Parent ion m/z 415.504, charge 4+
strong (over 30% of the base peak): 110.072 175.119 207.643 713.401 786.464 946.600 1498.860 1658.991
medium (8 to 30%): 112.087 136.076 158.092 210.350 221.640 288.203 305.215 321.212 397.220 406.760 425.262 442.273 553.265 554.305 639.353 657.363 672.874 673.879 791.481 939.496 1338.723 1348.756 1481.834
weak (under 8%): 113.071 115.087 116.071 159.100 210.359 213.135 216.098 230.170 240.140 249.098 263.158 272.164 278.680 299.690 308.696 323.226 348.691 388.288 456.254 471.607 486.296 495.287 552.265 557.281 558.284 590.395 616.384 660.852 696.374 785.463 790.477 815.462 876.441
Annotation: 110.07 = Imm-H, 112.09 = Imm-R-NH3, 158.09 = y_1-NH3, 175.12 = y_1, 221.64 = b_1++, 299.69 = b_2++, 305.22 = whole tag, 348.69 = b_3-NH3++, 397.22 = b_4-NH3++, 442.27 = b_1, 590.40 = y_2-NH3, 696.37 = b_3-NH3, 713.40 = b_3, 939.50 = b_5, 946.60 = y_5, 1658.99 = precursor
Candidate: (tmtpro)-HRDPELK(tmtpro)R
P(correct): 0.98
Molecular formula: C60[13C]14H125N19[15N]4O19
Theoretical neutral mass: 1657.9873 Da
Explained intensity: 42%
Backbone bonds with an ion: 5 of 7
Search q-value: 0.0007
From protein: DnaJ homolog subfamily C member 11 (DNAJC11, A0A9F2NHR2)
Species: Python bivittatus
Precursor neutral mass: 1657.987 Da

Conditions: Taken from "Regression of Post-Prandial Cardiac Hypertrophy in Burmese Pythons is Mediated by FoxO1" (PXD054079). Sample: Python bivittatus. The sample: material: heart ventricle tissue; mixed: pooled feeding timepoints (TMT multiplex). Protein cleavage by trypsin. Measurements were performed with Q Exactive HF-X as the instrument. These are deconvoluted peaks, so an ion of higher charge, the precursor included, can appear at its 1+ m/z.